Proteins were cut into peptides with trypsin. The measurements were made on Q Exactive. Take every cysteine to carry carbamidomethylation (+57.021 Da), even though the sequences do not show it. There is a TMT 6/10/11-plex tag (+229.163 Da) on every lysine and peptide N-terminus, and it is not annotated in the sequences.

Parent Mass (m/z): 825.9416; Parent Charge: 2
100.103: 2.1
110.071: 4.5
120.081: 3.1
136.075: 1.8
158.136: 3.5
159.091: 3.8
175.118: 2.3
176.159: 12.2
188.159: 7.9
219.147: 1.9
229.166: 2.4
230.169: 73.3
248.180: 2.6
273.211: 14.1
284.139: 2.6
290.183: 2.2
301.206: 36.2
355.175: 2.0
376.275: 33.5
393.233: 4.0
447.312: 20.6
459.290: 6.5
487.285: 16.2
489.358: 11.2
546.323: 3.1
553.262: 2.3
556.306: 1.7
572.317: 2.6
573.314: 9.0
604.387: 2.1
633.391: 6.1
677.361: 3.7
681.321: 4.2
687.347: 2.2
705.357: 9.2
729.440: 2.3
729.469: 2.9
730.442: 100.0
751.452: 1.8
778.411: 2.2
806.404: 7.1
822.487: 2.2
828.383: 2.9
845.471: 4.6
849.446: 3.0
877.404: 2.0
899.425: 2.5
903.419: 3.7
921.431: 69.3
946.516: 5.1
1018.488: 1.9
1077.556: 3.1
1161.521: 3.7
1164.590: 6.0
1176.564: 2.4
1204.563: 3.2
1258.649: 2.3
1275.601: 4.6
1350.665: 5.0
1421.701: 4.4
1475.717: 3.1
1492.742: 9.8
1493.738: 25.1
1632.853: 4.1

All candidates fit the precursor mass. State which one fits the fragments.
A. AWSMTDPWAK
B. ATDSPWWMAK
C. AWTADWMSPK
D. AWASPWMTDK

A.

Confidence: 0.99
Assignments: 159.091 is imm(W); 230.169 is tag ion; 273.211 is a1; 284.139 is PW internal; 301.206 is b1; 355.175 is PWA internal; 376.275 is y1; 447.312 is y2; 459.290 is a2; 487.285 is b2; 546.323 is a3; 556.306 is b3-H2O; 633.391 is y3; 677.361 is a4; 687.347 is b4-H2O; 705.357 is b4; 730.442 is y4; 778.411 is a5; 806.404 is b5; 845.471 is y5; 903.419 is b6-H2O; 921.431 is b6; 946.516 is y6; 1018.488 is b7; 1077.556 is y7; 1164.590 is y8; 1176.564 is a8; 1204.563 is b8; 1275.601 is b9; 1350.665 is y9